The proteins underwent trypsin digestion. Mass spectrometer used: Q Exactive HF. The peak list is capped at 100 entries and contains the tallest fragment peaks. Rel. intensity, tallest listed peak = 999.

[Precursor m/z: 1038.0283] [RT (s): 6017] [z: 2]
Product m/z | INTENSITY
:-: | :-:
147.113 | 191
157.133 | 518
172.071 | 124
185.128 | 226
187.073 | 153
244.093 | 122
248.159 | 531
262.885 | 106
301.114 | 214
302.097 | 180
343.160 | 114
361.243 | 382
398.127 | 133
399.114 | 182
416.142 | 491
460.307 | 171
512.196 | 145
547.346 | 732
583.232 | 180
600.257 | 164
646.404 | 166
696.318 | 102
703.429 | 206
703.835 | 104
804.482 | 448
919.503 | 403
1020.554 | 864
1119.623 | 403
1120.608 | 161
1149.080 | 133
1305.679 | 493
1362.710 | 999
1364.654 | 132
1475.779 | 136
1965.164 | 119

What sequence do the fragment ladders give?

Converting the precursor at m/z 1038.0283 (2+) to neutral mass gives 2074.042 Da.

y series from the C-terminal end, starting value H2O + H+ (19.018):
y1 147.113: +128.095 = K
y2 248.159: +101.046 = T
y3 361.243: +113.084 = L/I
y4 460.307: +99.064 = V
y5 547.346: +87.039 = S
y6 646.404: +99.058 = V
y7 703.429: +57.025 = G
y8 804.482: +101.053 = T
y9 919.503: +115.021 = D
y10 1020.554: +101.051 = T
y11 1119.623: +99.069 = V
y13 1305.679: +186.056 = perhaps A + D, or E + G (order unknown)
y14 1362.710: +57.031 = G
y15 1475.779: +113.069 = L/I
Going from the last y ion to the whole peptide (MH+): 599.27 = a gap that this step does not resolve

Beginning at a proton (1.007), read the b ions from the N-terminus:
b2 185.128: +184.121 = perhaps A + L/I (order unknown)
b? 600.257: +415.129 = a gap that this step does not resolve

Combined: <gap 184.121><gap 415.129>LG<gap 186.056>VTDTGVSVLTK. These steps give only the mass of each gap. L is written for L/I.

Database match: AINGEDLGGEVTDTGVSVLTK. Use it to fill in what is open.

Gap 184.121 -> AI (184.121)
Gap 415.129 -> NGED (415.134)
Gap 186.056 -> GE (186.064)
Calculated mass 2074.043 Da; observed 2074.042 Da.

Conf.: 0.99
Peak identities: y1 147.113 | a2 157.133 | internal NG 172.071 | b2 185.128 | internal GE 187.073 | internal GGE 244.093 | y2 248.159 | internal NGE 301.114 | internal GED 302.097 | internal DLGG 343.160 | y3 361.243 | internal NGED 416.142 | y4 460.307 | y5 547.346 | b6-NH3 583.232 | b6 600.257 | y6 646.404 | b7-NH3 696.318 | y7 703.429 | y8 804.482 | y9 919.503 | y10 1020.554 | y11 1119.623 | y11+i 1120.608 | y13 1305.679 | y14 1362.710 | y15 1475.779